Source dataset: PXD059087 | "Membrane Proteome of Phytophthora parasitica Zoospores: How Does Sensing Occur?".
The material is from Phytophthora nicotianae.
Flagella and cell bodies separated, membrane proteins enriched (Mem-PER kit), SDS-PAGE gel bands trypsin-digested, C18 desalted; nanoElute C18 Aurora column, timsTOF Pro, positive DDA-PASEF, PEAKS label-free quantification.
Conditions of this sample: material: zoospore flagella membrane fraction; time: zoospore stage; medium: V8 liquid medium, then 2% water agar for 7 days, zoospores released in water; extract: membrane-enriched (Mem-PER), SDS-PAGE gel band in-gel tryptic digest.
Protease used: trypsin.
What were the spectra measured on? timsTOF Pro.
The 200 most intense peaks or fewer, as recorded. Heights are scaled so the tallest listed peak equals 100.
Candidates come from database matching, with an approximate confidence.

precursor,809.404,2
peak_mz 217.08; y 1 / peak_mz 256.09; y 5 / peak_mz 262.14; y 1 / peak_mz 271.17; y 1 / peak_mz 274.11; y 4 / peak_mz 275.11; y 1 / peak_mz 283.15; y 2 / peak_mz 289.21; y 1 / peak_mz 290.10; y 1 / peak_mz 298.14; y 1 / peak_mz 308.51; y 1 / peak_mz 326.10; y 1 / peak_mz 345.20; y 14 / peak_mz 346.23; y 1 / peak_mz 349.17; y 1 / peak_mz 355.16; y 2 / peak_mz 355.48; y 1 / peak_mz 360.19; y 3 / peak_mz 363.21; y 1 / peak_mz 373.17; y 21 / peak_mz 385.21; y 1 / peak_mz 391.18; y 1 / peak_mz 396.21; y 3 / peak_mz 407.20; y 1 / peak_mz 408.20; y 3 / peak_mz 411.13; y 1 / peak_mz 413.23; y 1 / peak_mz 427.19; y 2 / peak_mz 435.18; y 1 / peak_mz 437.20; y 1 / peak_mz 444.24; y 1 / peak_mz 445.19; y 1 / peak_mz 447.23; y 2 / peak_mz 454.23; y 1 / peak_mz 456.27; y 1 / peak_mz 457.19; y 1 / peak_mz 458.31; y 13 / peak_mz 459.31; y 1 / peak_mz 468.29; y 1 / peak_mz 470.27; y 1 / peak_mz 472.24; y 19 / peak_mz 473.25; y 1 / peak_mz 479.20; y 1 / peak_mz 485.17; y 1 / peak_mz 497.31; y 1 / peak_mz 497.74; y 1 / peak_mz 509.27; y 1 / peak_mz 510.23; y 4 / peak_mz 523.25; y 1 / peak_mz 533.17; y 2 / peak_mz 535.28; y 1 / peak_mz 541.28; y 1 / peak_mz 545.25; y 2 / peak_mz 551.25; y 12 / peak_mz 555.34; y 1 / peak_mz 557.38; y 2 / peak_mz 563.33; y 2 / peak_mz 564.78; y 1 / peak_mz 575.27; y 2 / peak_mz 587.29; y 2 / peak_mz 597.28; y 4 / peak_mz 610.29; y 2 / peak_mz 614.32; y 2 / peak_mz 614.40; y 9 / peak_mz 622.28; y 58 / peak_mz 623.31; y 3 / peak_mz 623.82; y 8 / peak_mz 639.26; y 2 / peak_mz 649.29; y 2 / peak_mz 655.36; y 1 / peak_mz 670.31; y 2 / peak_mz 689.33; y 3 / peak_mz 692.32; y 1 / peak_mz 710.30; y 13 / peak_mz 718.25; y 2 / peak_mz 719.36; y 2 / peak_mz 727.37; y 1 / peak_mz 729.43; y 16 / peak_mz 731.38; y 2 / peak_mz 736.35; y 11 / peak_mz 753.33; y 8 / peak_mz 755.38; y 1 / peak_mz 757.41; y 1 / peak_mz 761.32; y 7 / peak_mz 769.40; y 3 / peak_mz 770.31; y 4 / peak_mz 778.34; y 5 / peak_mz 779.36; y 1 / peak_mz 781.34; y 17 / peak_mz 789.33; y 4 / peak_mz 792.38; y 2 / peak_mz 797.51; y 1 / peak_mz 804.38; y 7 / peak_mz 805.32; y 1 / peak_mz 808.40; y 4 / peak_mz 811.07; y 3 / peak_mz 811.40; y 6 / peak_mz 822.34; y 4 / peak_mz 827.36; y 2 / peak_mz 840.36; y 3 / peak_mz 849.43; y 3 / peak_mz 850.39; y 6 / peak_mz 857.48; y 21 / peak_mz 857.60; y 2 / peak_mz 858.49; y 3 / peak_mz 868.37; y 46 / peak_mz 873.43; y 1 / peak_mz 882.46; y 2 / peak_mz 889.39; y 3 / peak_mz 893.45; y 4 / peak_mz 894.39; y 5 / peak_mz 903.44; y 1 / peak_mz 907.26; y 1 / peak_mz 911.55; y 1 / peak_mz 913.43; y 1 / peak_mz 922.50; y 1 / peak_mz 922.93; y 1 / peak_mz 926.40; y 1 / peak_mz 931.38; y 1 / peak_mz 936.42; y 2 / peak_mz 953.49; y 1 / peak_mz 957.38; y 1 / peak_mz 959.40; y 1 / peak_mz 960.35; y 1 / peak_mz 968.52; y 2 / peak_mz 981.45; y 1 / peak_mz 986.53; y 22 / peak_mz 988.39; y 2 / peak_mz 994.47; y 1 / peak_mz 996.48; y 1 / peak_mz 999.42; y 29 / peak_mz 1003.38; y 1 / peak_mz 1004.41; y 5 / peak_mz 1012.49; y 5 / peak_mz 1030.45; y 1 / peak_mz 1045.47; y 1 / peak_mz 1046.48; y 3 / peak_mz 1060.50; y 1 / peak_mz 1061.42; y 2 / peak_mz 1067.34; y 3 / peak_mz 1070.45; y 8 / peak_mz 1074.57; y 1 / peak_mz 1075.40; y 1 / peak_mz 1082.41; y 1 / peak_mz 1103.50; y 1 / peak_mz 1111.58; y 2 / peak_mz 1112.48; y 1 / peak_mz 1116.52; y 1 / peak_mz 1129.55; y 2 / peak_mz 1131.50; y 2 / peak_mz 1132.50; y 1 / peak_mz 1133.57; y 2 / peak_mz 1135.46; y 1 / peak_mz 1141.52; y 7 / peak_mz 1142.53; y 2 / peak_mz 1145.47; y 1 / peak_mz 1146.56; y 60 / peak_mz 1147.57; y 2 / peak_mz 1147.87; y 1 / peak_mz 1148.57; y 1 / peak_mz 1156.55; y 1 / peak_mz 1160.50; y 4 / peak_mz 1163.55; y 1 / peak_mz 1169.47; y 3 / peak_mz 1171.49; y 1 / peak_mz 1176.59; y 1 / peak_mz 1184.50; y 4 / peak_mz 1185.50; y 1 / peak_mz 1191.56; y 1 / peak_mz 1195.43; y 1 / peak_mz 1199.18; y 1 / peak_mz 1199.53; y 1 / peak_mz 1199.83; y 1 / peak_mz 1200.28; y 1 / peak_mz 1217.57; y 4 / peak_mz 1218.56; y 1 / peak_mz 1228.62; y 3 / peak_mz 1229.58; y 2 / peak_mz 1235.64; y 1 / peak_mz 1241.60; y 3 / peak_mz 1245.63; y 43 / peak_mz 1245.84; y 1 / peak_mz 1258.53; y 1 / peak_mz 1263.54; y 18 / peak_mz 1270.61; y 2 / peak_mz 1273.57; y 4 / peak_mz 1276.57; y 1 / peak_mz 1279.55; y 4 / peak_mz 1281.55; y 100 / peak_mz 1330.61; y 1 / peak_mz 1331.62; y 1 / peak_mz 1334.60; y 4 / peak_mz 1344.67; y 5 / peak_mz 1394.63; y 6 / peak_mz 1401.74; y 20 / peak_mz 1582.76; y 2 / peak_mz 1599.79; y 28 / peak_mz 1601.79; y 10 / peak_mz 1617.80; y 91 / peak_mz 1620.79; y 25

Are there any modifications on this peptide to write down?
Yes (carbamidomethylation on C6).

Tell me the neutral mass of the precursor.
1616.793 Da, obtained as 2 × (m/z − 1.00728).

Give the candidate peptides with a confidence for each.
{"DTGVVC(+57.02)EQDGVLGIR": "confident, 99%"}

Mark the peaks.
217.08 b2, 256.09 b3-H2O, 274.11 b3, 275.11 b3 isotope, 355.16 b4-H2O, 373.17 b4, 454.23 b5-H2O, 458.31 y4, 459.31 y4 isotope, 472.24 b5, 533.17 int C(+57.02)EQD, 557.38 y5, 564.78 y10-H2O++, 614.32 y11-H2O++, 614.40 y6, 623.31 y11++, 729.43 y7, 761.32 b7, 857.48 y8, 858.49 y8 isotope, 889.39 b8, 968.52 y9-H2O, 986.53 y9, 1004.41 b9, 1061.42 b10, 1129.55 y10-NH3, 1132.50 a11, 1146.56 y10, 1147.57 y10 isotope, 1148.57 y10 2nd isotope, 1160.50 b11, 1228.62 y11-NH3, 1245.63 y11, 1273.57 b12, 1330.61 b13, 1331.62 b13 isotope, 1401.74 y13, 1617.80 parent